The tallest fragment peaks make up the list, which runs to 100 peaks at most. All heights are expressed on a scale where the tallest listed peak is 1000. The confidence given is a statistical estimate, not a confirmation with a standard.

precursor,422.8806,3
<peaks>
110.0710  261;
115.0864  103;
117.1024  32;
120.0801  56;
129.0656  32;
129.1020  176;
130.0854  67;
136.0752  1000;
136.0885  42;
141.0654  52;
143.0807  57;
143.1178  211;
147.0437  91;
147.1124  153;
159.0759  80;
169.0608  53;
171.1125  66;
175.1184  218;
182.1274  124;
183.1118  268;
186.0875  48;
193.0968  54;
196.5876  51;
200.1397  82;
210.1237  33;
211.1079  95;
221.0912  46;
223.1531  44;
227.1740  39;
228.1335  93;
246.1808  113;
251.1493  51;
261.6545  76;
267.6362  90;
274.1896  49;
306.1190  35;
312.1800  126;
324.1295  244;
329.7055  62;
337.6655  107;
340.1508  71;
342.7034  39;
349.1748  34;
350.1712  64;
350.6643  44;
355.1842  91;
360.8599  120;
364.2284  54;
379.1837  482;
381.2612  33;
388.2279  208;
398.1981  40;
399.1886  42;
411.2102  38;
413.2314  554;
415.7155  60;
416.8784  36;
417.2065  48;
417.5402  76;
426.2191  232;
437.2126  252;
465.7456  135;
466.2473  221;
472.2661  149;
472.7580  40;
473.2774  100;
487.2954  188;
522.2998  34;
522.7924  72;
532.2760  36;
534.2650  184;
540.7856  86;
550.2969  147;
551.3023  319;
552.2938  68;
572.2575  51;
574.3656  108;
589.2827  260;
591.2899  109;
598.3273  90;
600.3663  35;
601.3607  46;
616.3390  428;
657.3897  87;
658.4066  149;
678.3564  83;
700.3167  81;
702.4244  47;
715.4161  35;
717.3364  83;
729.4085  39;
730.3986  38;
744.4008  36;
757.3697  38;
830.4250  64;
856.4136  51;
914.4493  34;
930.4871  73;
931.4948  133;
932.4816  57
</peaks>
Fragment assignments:
175.12	y1
312.18	y2
426.22	y3
589.28	y4
717.34	y5
830.43	y6
415.72	y6^2
540.79	y8^2
360.86	y8^3
324.13	b3
437.21	b4
550.30	b5
678.36	b6
572.26	y4-NH3
700.32	y5-NH3
350.66	y5-NH3^2
532.28	y8-NH3^2
169.06	b2-H2O
306.12	b3-H2O
159.08	a2
522.30	a5
416.88	precursor-H2O^3
417.21	precursor-NH3^3
110.07	immonium H
136.08	immonium Y
Top candidate: DAHLLQYNHR
Confidence in the match: 0.99
Calculated monoisotopic mass: 1265.6265 Da; Cleavages seen: 8 of 9; Protein: Galectin-3 (LGALS3, P17931); Protein positions: 215-224; Taxon: Homo sapiens; Specificity: one end was not made by the enzyme; Order taken from the database: D1-A2

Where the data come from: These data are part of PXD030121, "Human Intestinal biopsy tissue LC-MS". Sampled organism(s): Homo sapiens. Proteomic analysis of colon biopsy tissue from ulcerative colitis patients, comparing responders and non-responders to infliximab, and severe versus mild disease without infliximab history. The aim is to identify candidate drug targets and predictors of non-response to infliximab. Experimental condition: material: colon biopsy tissue; clinical group: severe ulcerative colitis; treatment: none (no infliximab history). Peptides were generated by digestion with trypsin. How were the spectra acquired? On Orbitrap Exploris 480, using HCD.